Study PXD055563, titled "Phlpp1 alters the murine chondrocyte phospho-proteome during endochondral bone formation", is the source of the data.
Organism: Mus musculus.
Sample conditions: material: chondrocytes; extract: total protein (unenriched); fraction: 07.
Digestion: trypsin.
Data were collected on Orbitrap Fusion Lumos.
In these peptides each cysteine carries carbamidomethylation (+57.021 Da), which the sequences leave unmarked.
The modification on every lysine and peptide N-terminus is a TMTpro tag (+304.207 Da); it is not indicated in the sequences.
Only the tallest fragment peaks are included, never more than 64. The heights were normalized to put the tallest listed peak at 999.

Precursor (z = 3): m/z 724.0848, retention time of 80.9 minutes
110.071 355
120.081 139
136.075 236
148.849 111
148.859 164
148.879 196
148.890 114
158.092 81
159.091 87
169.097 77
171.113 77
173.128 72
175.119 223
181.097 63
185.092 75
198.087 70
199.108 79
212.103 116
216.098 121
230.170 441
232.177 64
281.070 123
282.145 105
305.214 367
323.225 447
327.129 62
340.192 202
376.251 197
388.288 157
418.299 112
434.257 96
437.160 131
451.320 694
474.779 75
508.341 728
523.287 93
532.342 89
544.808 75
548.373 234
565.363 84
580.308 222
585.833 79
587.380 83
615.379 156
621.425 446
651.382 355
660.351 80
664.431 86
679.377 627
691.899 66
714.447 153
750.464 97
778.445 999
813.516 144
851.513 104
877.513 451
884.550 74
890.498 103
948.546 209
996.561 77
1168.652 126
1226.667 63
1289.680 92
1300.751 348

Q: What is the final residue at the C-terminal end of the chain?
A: Lysine, i.e. K.

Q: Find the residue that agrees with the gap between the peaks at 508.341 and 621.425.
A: The gap is 113.084, which matches leucine or isoleucine (L/I), residue mass 113.084.

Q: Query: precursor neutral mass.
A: 2169.233 Da [(m/z − 1.00728) × 3].

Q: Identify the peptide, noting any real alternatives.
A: AM[+15.9949]GVVVATGVNTEIGK (confidence 99%)

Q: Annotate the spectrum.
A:
171.113 → internal-VA
198.087 → internal-NT-H2O
216.098 → internal-NT
305.214 → tag ion
376.251 → b1
451.320 → y1
508.341 → y2
523.287 → b2
580.308 → b3
615.379 → b4-CH4SO
621.425 → y3
651.382 → a4
679.377 → b4
714.447 → b5-CH4SO
750.464 → y4
778.445 → b5
813.516 → b6-CH4SO
851.513 → y5
877.513 → b6
884.550 → b7-CH4SO
948.546 → b7

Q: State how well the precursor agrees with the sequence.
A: Referenced to the computed m/z of 724.0848, the error is +0.1 ppm.

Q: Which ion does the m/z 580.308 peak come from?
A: Ion: b3. m/z: 580.308. Corresponds to the first 3 residues (AMG), charge 1+.